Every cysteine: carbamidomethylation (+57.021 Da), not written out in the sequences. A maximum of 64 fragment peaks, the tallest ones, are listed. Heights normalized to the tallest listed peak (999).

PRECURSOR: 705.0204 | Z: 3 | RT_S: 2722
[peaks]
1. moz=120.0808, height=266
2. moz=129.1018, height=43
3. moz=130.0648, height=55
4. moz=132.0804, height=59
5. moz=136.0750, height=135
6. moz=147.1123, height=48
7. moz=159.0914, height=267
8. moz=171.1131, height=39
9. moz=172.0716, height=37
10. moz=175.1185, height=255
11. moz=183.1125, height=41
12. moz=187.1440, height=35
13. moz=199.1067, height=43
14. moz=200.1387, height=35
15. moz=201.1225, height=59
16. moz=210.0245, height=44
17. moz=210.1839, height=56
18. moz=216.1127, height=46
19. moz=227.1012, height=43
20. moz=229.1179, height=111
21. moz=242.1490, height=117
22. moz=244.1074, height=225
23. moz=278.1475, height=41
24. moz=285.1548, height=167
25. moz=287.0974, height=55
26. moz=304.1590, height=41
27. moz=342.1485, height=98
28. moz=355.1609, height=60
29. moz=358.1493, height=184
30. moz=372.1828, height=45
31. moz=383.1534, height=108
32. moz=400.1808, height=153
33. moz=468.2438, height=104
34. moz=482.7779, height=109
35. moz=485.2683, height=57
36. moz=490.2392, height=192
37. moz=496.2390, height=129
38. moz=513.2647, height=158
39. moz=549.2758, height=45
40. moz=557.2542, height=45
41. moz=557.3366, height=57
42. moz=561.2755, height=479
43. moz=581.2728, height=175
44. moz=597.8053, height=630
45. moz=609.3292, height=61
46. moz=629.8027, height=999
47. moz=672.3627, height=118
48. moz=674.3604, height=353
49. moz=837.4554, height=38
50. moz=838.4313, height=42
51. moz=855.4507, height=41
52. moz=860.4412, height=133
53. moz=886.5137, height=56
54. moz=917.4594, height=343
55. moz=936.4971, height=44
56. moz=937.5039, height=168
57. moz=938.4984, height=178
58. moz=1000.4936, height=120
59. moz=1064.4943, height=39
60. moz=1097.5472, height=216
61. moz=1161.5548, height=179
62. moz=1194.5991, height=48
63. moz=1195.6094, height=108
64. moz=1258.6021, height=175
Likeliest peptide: LDNGLLQTPPM[Oxidation]GWLAWER
Certainty: 99%
Modified residues: oxidation on M11
Calculated monoisotopic mass: 2112.0462 Da
Protein: Alpha-N-acetylgalactosaminidase (NAGA, P17050)
Protein positions: 18-35
Taxon: Homo sapiens
Stretches of unproven order: N3-G4, L6-T8
Fragment annotation: immonium W 159.0914, internal GL 171.1131, internal NG 172.0716, y1 175.1185, internal TP 199.1067, a2 201.1225, internal GW-CO 216.1127, b2 229.1179, internal LQ 242.1490, internal GW 244.1074, internal NGL 285.1548, internal DNG 287.0974, y2 304.1590, internal PPM[Oxidation] 342.1485, b4-NH3 383.1534, b4 400.1808, a5 485.2683, y3 490.2392, b5-NH3 496.2390, b5 513.2647, y9-CH4SO^2 549.2758, y4 561.2755, y9^2 581.2728, y10-CH4SO^2 597.8053, y10^2 629.8027, y5 674.3604, b8-NH3 838.4313, b8 855.4507, y6 860.4412, y7 917.4594, y17^2 1000.4936, y8 1064.4943, y9-CH4SO 1097.5472, y9 1161.5548, y10-CH4SO 1194.5991, y10 1258.6021

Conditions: organism=Homo sapiens. Conditions of this sample: material: urine; clinical group: healthy; extract: protein fraction (ultrafiltration retentate, digested); fraction: fraction 3-5; method: LC-MS/MS, Q Exactive. Frag. method: HCD.